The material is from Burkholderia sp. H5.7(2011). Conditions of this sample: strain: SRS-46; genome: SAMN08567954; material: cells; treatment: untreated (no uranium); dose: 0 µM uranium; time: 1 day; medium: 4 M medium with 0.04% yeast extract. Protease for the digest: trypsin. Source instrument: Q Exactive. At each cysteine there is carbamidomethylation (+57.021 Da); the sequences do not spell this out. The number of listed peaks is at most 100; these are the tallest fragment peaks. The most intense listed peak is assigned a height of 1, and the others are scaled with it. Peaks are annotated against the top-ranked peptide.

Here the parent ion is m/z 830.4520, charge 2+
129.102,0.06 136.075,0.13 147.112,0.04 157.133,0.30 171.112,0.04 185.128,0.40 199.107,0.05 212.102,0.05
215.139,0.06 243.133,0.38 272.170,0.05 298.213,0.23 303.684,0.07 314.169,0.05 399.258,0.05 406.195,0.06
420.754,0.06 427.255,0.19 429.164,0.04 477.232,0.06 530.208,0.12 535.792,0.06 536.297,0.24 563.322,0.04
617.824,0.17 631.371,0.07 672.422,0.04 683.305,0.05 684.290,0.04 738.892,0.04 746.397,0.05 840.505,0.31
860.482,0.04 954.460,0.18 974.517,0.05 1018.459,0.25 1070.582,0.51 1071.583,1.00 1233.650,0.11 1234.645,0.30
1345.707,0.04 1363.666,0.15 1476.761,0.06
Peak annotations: 147.112 -> y1 | 631.371 -> y5 | 746.397 -> y6 | 1070.582 -> y9 | 535.792 -> y9^2+ | 1233.650 -> y10 | 185.128 -> b2 | 298.213 -> b3 | 427.255 -> b4 | 129.102 -> y1-H2O | 157.133 -> a2 | 399.258 -> a4 | 406.195 -> int(LEY) | 136.075 -> immonium Y
Top hit: AILEYPNIDQDLKK (99%)
Precursor error: +0.9 ppm | Explained intensity: 36% | Cleavages seen: 7 of 13 | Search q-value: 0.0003 | Order taken from the database: A1-I2, P6-I8, Q10-K13